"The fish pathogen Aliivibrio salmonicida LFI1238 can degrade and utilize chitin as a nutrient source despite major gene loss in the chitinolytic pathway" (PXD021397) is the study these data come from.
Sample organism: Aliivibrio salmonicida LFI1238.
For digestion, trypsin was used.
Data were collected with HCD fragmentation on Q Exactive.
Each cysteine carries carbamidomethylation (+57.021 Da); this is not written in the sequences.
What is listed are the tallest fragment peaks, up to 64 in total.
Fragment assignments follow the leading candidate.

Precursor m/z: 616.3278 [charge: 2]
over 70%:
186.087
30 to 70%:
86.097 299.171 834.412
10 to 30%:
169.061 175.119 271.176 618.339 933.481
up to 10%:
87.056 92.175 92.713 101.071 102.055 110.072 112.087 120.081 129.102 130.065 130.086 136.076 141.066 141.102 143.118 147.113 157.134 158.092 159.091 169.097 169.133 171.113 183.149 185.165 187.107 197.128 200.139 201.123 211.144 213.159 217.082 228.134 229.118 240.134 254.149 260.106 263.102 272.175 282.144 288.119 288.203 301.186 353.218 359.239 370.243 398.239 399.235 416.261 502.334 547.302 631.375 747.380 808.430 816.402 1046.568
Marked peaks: 186.087 -> b2, 86.097 -> L/I immonium, 834.412 -> y8, 299.171 -> b3, 933.481 -> y9, 169.061 -> b2-17, 271.176 -> a3, 175.119 -> y1, 618.339 -> y6, 185.165 -> int(IV-28), 416.261 -> y4, 747.380 -> y7, 547.302 -> y5, 158.092 -> a2, 200.139 -> int(NI-28), 213.159 -> int(IV), 228.134 -> int(NI), 288.203 -> y2, 87.056 -> N immonium, 1046.568 -> y10, 288.119 -> int(SEA), 102.055 -> E immonium, 187.107 -> int(VS), 217.082 -> int(SE), 282.144 -> b3-17, 112.087 -> R-17 immonium, 399.235 -> y4-17, 398.239 -> b4, 169.097 -> int(VS-18), 359.239 -> y3, 260.106 -> int(AMG), 370.243 -> a4
Candidates, best first: {"ANIVSEAMGALR": "99%"}
Molecular formula: C51H90N16O17S; Calculated monoisotopic mass: 1230.6391 Da; Mass error: +1.6 ppm; Explained intensity: 81%; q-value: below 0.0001; Protein: Aspartate--tRNA ligase (aspS, B6EGJ1); Protein positions: 399-410; Precursor neutral mass: 1230.641 Da; Residues whose order the peaks leave open: A1-N2